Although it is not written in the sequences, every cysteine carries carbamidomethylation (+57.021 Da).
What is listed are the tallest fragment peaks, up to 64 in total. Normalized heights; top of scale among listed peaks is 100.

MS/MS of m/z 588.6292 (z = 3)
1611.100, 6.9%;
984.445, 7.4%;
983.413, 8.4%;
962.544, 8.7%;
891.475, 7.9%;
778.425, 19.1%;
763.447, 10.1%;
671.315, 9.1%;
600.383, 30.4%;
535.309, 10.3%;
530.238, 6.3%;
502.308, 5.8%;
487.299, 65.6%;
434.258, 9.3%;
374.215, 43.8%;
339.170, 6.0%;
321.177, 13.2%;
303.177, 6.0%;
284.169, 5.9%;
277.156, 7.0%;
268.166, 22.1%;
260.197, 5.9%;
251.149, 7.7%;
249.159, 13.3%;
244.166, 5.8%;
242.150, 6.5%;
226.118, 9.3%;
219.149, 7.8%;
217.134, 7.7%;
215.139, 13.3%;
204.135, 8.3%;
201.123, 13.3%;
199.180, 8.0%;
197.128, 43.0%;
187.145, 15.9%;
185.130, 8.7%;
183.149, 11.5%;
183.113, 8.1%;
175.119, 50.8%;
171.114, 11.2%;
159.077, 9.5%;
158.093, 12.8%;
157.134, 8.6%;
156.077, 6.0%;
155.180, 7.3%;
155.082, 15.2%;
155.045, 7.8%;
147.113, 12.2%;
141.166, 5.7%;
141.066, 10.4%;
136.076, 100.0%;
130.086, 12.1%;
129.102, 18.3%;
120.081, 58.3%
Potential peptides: {"GEFSHLADGSYLIAQR": "90%"}
Molecular formula: C78H118N22O25
Share of listed intensity explained: 53%
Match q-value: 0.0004
From protein: Aldehyde ferredoxin oxidoreductase (PMI0069, B4EU06)
Order not fixed by the main ion series: G1-L6, A7-S10
Peaks accounted for: 136.076 -> immonium Y; 487.299 -> y4; 120.081 -> immonium F; 175.119 -> y1; 374.215 -> y3; 600.383 -> y5; 249.159 -> int. YL-CO; 158.093 -> y1-NH3; 763.447 -> y6; 159.077 -> a2; 671.315 -> b6; 185.130 -> int. LA; 157.134 -> int. LA-CO; 983.413 -> b10-H2O; 251.149 -> int. HL; 277.156 -> int. YL; 303.177 -> y2

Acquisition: Species in the dataset: Candida albicans and Proteus mirabilis HI4320. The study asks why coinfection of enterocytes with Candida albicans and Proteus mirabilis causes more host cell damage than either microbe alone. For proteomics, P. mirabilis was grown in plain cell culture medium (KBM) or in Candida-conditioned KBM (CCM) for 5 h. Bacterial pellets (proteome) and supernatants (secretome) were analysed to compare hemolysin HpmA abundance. The sample: strain: HI4320; medium: KBM cell culture medium; treatment: none (unconditioned medium); time: 5 h. Proteins were digested with trypsin. Instrument | Q Exactive HF.